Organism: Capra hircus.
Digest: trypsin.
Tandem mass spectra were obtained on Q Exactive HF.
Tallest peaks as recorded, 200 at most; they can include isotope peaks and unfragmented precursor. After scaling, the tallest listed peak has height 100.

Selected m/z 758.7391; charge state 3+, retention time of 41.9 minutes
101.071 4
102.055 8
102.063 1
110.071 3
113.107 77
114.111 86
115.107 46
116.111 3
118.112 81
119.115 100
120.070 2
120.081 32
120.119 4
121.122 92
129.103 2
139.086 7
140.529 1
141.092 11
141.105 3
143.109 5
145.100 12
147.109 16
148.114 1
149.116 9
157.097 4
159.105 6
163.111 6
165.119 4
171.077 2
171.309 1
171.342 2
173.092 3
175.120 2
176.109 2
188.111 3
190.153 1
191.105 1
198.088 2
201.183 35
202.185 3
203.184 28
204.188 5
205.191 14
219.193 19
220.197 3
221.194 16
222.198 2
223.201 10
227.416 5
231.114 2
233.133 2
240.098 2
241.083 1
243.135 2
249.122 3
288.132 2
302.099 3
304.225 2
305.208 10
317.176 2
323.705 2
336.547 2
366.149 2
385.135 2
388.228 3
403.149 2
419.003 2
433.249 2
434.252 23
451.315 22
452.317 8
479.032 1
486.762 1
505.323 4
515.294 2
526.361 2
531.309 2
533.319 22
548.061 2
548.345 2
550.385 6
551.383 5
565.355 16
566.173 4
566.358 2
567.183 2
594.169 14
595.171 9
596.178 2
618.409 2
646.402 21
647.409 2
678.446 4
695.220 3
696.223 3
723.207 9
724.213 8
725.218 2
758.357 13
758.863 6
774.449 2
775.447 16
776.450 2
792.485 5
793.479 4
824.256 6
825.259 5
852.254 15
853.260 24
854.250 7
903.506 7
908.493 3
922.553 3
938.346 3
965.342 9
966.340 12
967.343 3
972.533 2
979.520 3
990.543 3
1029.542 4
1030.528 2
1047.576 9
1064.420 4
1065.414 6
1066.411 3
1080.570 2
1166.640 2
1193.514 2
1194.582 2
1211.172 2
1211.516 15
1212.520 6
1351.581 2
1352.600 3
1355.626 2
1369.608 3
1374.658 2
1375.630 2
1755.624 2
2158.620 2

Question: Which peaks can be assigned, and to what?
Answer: y(1) = 451.315, y(2) = 565.355, y(3) = 678.446, y(4) = 793.479, y(5) = 908.493, y(6) = 979.520, y(7) = 1080.570, b(1) = 434.252, b(2) = 533.319, b(3) = 646.402, b(4) = 775.447, b(5) = 903.506, b(6) = 990.543, b(7) = 1047.576, y(4)-H2O++ = 388.228, b(6)-H2O = 972.533, b(7)-H2O = 1029.542, b(7)-NH3 = 1030.528, a(2) = 505.323, a(3) = 618.409, Imm-Q = 101.071, Imm-E = 102.055, tag ion = 305.208, reporter = 113.107, reporter = 114.111, reporter = 115.107, reporter = 116.111, reporter = 118.112, reporter = 119.115, reporter = 120.119, reporter = 121.122, y(1) M+1 = 452.317, y(2) M+1 = 566.358, b(3) M+1 = 647.409, b(4) M+1 = 776.450

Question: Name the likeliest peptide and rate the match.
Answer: [iTRAQ8plex]-EVLEQSGFTADDINK[iTRAQ8plex] 99%

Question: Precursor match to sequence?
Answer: Calculated m/z: 758.7406; error: -2.0 ppm.

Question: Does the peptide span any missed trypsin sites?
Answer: No site was missed.

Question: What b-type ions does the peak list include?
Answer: b1, b2, b3, b4, b5, b6 and b7.